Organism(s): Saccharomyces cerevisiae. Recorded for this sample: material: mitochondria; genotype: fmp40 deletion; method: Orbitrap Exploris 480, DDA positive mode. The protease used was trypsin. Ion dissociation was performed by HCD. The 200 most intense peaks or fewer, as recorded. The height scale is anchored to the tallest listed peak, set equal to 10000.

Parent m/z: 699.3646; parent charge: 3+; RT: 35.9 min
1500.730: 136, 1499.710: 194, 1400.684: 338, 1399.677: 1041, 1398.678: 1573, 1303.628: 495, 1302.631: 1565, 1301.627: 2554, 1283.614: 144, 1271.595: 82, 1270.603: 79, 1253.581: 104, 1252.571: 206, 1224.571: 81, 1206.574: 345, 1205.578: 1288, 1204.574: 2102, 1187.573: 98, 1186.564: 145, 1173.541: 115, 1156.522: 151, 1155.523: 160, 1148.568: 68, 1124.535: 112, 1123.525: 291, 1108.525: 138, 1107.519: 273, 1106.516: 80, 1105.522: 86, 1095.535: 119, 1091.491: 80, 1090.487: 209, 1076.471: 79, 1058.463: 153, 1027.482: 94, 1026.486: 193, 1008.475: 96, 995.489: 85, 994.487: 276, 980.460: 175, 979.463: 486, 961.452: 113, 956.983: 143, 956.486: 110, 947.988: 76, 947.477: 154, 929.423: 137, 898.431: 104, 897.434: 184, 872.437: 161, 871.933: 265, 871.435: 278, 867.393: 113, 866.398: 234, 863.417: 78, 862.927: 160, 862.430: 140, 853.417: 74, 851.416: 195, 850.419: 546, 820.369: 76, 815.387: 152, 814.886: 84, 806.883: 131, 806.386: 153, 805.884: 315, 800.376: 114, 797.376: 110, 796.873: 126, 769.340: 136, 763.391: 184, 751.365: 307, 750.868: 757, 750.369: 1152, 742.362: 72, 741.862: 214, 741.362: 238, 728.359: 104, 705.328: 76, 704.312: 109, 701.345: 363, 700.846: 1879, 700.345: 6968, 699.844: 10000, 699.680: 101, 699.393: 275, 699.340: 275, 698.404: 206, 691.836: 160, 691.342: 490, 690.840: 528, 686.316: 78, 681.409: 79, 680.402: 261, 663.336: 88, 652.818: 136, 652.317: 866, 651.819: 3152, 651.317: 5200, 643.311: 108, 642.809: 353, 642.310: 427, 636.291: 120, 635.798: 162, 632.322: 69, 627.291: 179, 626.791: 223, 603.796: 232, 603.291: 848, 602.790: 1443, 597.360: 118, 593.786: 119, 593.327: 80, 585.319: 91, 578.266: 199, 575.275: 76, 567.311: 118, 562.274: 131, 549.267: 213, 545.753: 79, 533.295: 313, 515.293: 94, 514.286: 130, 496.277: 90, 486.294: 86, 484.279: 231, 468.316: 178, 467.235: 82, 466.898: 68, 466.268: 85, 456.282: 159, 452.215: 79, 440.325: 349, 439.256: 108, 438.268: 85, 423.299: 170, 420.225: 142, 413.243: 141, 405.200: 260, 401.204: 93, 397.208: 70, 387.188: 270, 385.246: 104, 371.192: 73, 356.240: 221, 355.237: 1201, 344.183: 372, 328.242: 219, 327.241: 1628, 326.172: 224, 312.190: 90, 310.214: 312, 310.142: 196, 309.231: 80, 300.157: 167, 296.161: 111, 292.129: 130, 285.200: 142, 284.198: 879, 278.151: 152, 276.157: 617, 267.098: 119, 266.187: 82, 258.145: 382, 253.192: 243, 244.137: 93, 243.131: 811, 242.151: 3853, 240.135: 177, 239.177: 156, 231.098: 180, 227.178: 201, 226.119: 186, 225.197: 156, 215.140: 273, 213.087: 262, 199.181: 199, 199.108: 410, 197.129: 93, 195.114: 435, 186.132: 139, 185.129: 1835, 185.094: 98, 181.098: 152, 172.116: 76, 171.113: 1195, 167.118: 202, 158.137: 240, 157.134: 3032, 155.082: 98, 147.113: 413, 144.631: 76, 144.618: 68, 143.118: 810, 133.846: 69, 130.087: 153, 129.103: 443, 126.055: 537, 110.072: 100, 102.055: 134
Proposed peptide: ALGLLETPPPQESTEKEEK, probability 0.99
Mods: none
Formula: C91H150N22O34
Calculated monoisotopic mass: 2095.0685 Da
Intensity explained: 63%
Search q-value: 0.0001
Protein: Small ribosomal subunit protein mS27 (MRP13, P12686)
Fragment matches: 651.317 [y11++], 242.151 [b3], 651.819 [y11++ iso1], 157.134 [a2], 1301.627 [y11], 1204.574 [y10], 185.129 [b2], 327.241 [a4], 1398.678 [y12], 1302.631 [y11 iso1], 602.790 [y10++], 1205.578 [y10 iso1], 355.237 [b4], 171.113 [internal LG], 750.369 [y13++], 1399.677 [y12 iso1], 284.198 [internal LGL], 652.317 [y11++ iso2], 603.291 [y10++ iso1], 143.118 [internal LG-CO], 750.868 [y13++ iso1], 276.157 [y2], 850.419 [y7], 690.840 [y12-H2O++], 1303.628 [y11 iso2], 691.342 [y12-H2O++ iso1], 979.463 [y8], 129.103 [y1-H2O], 195.114 [internal PP], 642.310 [y11-H2O++], 147.113 [y1], 199.108 [internal TP], 258.145 [y2-H2O], 344.183 [internal LET], 642.809 [y11-H2O++ iso1], 440.325 [a5], 1206.574 [y10 iso2], 1400.684 [y12 iso2], 805.884 [y14-H2O++], 533.295 [y4], 751.365 [y13++ iso2], 871.435 [y15++], 1107.519 [y9], 387.188 [y3-H2O], 871.933 [y15++ iso1], 213.087 [internal ET-H2O], 680.402 [b7-H2O], 405.200 [y3], 158.137 [a2 iso1], 741.362 [y13-H2O++], 603.796 [y10++ iso2], 326.172 [internal LET-H2O], 356.240 [b4 iso1], 328.242 [a4 iso1], 741.862 [y13-H2O++ iso1], 549.267 [internal PPPQE], 1090.487 [y9-NH3], 167.118 [b2-H2O], 227.178 [internal LL], 199.181 [internal LL-CO], 851.416 [y7 iso1], 226.119 [internal PQ], 763.391 [y6], 231.098 [internal ET], 468.316 [b5], 980.460 [y8 iso1], 872.437 [y15++ iso2], 862.927 [y15-H2O++ iso1], 947.477 [y17-H2O++], 806.386 [y14-H2O++ iso1], 130.087 [y1-NH3], 278.151 [internal TPP-H2O], 815.387 [y14++ iso1], 181.098 [internal TP-H2O], 1186.564 [y10-H2O], 1283.614 [y11-H2O], 956.983 [y17++ iso1], 420.225 [internal PPPQ], 285.200 [internal LGL iso1], 413.243 [internal GLLE], 862.430 [y15-H2O++], 186.132 [b2 iso1], 1108.525 [y9 iso1], 652.818 [y11++ iso3], 102.055 [immonium E], 806.883 [y14-H2O++ iso2], 593.786 [y10-H2O++], 597.360 [b6], 961.452 [y8-H2O], 296.161 [internal TPP], 956.486 [y17++], 643.311 [y11-H2O++ iso2], 1187.573 [y10-H2O iso1], 814.886 [y14++], 1091.491 [y9-NH3 iso1], 681.409 [b7-H2O iso1], 452.215 [internal PPQE], 545.753 [y9-NH3++], 172.116 [internal LG iso1], 742.362 [y13-H2O++ iso2]